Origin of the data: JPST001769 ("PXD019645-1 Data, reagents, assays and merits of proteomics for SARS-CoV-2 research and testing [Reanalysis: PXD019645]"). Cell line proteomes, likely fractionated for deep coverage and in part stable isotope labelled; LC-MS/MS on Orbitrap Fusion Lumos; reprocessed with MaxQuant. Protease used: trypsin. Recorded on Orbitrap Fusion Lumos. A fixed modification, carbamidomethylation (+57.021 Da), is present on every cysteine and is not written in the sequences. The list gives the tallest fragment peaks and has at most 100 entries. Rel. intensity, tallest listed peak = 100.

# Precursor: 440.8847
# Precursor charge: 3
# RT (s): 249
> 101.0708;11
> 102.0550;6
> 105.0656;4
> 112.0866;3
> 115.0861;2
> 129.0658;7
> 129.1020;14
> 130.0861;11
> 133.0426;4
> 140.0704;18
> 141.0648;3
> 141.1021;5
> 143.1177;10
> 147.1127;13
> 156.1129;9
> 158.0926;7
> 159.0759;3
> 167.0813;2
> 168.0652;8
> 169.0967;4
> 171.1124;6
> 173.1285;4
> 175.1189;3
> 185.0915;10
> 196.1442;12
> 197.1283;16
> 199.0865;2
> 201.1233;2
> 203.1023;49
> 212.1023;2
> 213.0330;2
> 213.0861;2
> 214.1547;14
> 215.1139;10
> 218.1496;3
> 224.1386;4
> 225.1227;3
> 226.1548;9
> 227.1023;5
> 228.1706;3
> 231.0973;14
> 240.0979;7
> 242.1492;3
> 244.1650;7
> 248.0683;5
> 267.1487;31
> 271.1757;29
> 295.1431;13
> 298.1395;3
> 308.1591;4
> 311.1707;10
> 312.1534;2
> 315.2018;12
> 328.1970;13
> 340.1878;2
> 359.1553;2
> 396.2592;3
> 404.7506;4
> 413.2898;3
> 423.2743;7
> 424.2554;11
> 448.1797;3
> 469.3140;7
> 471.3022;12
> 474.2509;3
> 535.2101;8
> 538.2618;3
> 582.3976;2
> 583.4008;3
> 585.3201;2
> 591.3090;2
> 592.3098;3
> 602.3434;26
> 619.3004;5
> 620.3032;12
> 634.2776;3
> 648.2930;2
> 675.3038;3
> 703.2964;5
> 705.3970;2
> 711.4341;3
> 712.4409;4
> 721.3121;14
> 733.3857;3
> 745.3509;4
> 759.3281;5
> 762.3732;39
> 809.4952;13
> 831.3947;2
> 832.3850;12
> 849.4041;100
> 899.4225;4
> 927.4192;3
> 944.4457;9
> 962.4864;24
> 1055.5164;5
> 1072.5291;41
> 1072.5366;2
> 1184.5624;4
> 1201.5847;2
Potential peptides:
1. TEQLSCMRPAK: confident
Mods: only the fixed ones; Intensity explained: 43%; Bonds covered: 9 of 10; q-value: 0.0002; Observed mass: 1319.632 Da; Order not fixed by the main ion series: T1-E2
Fragment matches: 147.1127 (y1) | 218.1496 (y2) | 315.2018 (y3) | 471.3022 (y4) | 602.3434 (y5) | 762.3732 (y6) | 849.4041 (y7) | 962.4864 (y8) | 231.0973 (b2) | 359.1553 (b3) | 129.1020 (y1-H2O) | 130.0861 (y1-NH3) | 201.1233 (y2-NH3) | 585.3201 (y5-NH3) | 745.3509 (y6-NH3) | 831.3947 (y7-H2O) | 832.3850 (y7-NH3) | 1072.5366 (y9-H2O) | 1201.5847 (y10-H2O) | 213.0861 (b2-H2O) | 203.1023 (a2) | 448.1797 (int(CMR)) | 535.2101 (int(SCMR)) | 101.0708 (imm Q) | 102.0550 (imm E) | 112.0866 (imm R-NH3) | 133.0426 (imm C(cam))
Probably mixed in: APELPKPK [z=2] - 169.0967 (b2) | 244.1650 (y2) | 298.1395 (b3) | 469.3140 (y4) | 582.3976 (y5) | 711.4341 (y6)